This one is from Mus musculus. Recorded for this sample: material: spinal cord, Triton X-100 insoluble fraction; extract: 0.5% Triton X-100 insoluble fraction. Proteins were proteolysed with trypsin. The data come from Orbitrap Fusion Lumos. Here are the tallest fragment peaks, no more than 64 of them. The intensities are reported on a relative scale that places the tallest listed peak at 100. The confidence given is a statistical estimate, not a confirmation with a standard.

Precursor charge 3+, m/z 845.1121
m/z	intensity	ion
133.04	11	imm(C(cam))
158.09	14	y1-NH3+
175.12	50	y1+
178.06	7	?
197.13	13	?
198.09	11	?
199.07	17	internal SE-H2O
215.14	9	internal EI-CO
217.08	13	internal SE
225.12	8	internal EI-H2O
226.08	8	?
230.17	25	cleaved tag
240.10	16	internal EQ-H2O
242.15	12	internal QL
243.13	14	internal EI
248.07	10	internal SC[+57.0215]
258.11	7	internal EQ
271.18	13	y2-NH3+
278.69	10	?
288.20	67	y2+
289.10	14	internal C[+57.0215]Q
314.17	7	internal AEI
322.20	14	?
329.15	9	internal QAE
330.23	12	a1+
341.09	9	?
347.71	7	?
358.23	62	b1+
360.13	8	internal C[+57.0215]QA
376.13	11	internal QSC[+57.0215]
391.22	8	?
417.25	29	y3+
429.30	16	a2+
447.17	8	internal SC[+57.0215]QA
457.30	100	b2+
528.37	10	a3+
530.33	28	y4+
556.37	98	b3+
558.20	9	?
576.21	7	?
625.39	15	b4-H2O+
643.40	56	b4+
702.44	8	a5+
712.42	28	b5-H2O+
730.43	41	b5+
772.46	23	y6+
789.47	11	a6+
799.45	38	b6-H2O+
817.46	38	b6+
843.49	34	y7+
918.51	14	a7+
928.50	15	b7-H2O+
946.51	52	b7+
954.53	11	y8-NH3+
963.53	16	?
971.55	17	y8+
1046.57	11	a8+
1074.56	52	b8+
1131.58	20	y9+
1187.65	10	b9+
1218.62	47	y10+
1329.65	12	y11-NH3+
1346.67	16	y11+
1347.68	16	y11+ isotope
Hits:
- [+229.1629]-QVVSSSEQLQSC[+57.0215]QAEIIELR (99%)
Modified residues: a TMT 6/10/11-plex tag on the N-terminus and carbamidomethylation on C12
Chemical formula: C103[13C]4H182N29[15N]O38S
Calculated monoisotopic mass: 2532.3057 Da
Share of listed intensity explained: 91%
Cleavages seen: 18 of 19
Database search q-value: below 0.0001
Stretches of unproven order: E15-I16